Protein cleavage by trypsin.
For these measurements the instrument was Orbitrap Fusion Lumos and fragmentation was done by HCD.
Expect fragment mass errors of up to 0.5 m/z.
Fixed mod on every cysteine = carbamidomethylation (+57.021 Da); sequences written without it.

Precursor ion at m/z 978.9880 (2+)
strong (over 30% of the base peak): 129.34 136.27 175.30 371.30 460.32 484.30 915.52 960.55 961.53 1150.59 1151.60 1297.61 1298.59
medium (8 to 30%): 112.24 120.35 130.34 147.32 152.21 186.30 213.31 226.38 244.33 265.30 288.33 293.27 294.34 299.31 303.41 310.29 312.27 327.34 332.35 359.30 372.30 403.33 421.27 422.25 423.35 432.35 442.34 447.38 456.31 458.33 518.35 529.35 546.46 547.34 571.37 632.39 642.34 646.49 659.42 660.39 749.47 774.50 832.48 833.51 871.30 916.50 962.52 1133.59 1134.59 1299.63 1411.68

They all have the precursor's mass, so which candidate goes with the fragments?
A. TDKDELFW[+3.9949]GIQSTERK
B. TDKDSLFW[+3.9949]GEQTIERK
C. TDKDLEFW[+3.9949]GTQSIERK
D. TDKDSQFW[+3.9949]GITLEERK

Select B (TDKDSLFW[+3.9949]GEQTIERK).

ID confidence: 0.90
Matched peaks:
  147.32 y1 +K
  303.41 y2 +R
  432.35 y3 +E
  646.49 y5 +TI
  774.50 y6 +Q
  960.55 y8 +GE
  1150.59 y9 +W[+3.9949]
  1297.61 y10 +F
  749.47 y12^2 +SL
  871.30 y14^2 +KD
  460.32 b4
  547.34 b5 +S
  660.39 b6 +L
  129.34 y1-H2O
  1133.59 y9-NH3
  327.34 b3-H2O
  442.34 b4-H2O
  529.35 b5-H2O
  642.34 b6-H2O
  632.39 a6
  120.35 imm F
  1134.59 y9-NH3 M+1
  1151.60 y9 M+1